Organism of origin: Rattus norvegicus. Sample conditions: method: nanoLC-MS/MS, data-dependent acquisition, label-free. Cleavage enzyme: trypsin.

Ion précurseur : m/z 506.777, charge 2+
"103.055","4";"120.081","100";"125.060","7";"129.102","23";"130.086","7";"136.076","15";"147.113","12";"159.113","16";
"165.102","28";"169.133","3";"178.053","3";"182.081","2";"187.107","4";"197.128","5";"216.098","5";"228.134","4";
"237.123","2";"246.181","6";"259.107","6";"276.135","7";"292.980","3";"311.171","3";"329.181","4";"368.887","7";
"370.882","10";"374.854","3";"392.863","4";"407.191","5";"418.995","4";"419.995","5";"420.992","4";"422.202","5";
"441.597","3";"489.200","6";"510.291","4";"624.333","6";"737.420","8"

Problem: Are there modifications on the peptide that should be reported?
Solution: No, none.

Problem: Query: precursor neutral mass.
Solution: 1011.539 Da, obtained as 2 × (m/z − 1.00728).

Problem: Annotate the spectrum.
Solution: 147.113 = y1 +K | 246.181 = y2 +V | 510.291 = y4 +TY | 624.333 = y5 +N | 737.420 = y6 +I | 276.135 = b2 +FQ | 129.102 = y1-H2O | 130.086 = y1-NH3 | 259.107 = b2-NH3 | 216.098 = int. NT | 228.134 = int. IN | 311.171 = int. INT-H2O | 329.181 = int. INT | 120.081 = immonium F | 136.076 = immonium Y

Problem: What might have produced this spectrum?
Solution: FQINTYVK
Est. probability: 0.99

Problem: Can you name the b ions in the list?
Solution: b2.

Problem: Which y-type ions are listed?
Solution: y1, y2, y4, y5 and y6.

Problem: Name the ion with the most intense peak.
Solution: For m/z 120.081, the assignment is immonium F: the immonium ion of phenylalanine.

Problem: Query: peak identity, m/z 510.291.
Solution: At m/z 510.291 the ion is y4, which denotes the last 4 residues (TYVK), charge 1+.